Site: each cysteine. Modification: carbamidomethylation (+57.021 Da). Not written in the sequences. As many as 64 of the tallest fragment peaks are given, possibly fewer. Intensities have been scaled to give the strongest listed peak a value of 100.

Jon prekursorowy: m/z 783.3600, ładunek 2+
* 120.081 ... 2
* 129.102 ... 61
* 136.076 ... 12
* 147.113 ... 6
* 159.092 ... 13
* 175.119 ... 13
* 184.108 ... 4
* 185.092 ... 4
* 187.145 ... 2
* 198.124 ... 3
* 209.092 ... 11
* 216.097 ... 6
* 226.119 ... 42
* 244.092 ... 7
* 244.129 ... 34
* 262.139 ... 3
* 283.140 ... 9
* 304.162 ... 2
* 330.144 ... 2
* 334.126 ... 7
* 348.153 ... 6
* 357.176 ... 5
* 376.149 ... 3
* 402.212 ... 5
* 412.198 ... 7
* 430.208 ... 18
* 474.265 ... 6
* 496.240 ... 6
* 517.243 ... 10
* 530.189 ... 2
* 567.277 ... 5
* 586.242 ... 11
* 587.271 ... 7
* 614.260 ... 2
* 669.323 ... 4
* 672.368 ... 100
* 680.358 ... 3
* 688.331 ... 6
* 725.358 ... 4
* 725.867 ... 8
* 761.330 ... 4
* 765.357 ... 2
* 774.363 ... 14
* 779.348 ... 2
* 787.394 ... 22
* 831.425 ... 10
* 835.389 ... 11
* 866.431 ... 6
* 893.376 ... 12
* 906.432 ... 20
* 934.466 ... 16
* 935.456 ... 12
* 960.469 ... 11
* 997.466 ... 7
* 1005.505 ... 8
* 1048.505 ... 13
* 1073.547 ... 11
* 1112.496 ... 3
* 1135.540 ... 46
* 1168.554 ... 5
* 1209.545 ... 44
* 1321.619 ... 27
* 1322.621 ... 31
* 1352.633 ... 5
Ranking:
1. DKWSNFDPTGLER selected as M+1: 90%
Elemental formula: C69H101N19O23 | Calculated mass: 1563.7318 Da | Neutral mass: 1564.705 Da (M+1 peak) | Order taken from the database: P8-T9, G10-L11
Labelled peaks: 120.08 imm. F, 159.09 imm. W, 175.12 y1, 226.12 b2-H2O, 244.13 b2, 304.16 y2, 402.21 a3, 412.20 b3-H2O, 430.21 b3, 474.27 y4, 517.24 b4, 614.26 b5-NH3, 672.37 y6, 725.36 y12^2+, 725.87 y12^2+ isotope, 761.33 b6-NH3, 774.36 prec-NH3^2+, 787.39 y7, 893.38 b7, 934.47 y8, 1048.51 y9, 1135.54 y10, 1321.62 y11, 1322.62 y11 isotope

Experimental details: The sample analysed here came from Homo sapiens. Protease for the digest: trypsin. For these spectra the fragmentation method was HCD.